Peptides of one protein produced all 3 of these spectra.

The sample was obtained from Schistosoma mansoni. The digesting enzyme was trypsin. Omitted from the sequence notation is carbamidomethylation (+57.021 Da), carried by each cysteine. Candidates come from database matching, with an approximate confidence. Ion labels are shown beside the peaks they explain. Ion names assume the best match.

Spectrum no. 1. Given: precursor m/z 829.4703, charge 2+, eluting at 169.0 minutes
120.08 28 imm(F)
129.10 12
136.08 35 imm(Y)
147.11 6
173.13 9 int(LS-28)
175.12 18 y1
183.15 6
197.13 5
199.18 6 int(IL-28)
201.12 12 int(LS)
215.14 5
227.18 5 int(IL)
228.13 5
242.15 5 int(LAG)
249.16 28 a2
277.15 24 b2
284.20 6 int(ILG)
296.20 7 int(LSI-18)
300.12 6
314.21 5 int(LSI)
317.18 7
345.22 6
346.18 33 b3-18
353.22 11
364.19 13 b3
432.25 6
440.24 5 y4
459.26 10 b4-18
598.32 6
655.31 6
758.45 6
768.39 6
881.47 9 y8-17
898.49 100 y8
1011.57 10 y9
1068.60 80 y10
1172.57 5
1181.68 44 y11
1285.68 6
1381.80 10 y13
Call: YLSILGLPTFLAGHR (confidence 99%)

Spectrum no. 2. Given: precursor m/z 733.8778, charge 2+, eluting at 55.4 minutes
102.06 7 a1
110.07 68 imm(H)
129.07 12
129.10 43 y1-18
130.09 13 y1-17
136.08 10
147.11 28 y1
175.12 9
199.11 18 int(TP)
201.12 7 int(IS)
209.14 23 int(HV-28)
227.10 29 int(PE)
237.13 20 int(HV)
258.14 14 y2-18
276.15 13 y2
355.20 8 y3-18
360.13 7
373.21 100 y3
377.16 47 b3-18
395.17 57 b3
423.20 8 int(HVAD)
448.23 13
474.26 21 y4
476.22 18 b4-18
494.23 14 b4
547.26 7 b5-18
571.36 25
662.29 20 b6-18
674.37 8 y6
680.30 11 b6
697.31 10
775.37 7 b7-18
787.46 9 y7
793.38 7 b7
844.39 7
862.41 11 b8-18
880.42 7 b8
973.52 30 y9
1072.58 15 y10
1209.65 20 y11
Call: EQHVADISLTPEK (confidence 99%)

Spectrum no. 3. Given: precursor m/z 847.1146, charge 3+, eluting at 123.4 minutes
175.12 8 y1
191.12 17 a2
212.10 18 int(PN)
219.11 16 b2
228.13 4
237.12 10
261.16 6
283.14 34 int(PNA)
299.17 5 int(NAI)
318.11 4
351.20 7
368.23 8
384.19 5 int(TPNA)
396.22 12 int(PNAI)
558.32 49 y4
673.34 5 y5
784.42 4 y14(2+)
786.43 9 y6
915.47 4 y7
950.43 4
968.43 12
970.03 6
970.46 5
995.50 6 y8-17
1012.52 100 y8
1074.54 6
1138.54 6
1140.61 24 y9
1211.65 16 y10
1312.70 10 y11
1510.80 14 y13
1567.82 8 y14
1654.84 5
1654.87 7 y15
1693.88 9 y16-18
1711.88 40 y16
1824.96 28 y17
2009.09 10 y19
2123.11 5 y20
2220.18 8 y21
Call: AFTPNAIIGSGPTTAKPEIDHVFR (confidence 99%)

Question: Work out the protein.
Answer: Dolichyl-diphosphooligosaccharide--protein glycosyltransferase subunit 2 (G4LWX4).

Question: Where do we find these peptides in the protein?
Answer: EQHVADISLTPEK (427-439), AFTPNAIIGSGPTTAKPEIDHVFR (586-609), YLSILGLPTFLAGHR (683-697).

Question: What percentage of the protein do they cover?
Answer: They cover 52 of 721 residues (7%).